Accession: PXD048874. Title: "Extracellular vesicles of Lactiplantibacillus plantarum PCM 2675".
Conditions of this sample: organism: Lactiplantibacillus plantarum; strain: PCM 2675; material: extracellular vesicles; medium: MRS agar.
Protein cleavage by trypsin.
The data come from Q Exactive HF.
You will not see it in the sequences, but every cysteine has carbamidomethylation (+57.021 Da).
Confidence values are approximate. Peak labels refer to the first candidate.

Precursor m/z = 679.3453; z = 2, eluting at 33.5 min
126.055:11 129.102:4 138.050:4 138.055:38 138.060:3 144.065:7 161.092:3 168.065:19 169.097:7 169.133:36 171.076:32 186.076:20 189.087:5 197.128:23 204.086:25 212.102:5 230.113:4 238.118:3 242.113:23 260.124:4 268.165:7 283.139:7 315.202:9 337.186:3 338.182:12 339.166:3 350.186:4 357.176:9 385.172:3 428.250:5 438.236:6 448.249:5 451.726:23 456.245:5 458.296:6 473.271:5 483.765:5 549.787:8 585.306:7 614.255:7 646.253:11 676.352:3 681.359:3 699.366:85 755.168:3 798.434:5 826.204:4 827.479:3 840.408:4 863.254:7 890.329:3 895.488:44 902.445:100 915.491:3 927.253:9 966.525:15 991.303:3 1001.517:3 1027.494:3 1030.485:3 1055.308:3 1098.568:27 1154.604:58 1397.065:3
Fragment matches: 315.20 = y3; 473.27 = y5; 699.37 = y7; 350.19 = y7 2+; 798.43 = y8; 895.49 = y9; 448.25 = y9 2+; 966.53 = y10; 483.77 = y10 2+; 189.09 = b2; 260.12 = b3; 357.18 = b4; 456.25 = b5; 840.41 = b9; 129.10 = y1-H2O; 681.36 = y7-H2O; 171.08 = b2-H2O; 242.11 = b3-H2O; 339.17 = b4-H2O; 438.24 = b5-H2O; 161.09 = a2; 428.25 = a5; 138.06 = ox HexNAc fragment; 144.07 = ox HexNAc fragment; 168.07 = ox HexNAc-2H2O; 186.08 = ox HexNAc-H2O; 204.09 = ox HexNAc; 1154.60 = Y0; 169.10 = internal AP; 169.13 = internal PV-CO; 197.13 = internal PV; 268.17 = internal APV; 385.17 = internal PESA
Interpretation: TSAPVPESAPAK and O-linked sugar of composition HexNAc1 (+203.079 Da), position not fixed by the fragments
Chance of being right: 0.90
Precursor neutral mass: 1356.676 Da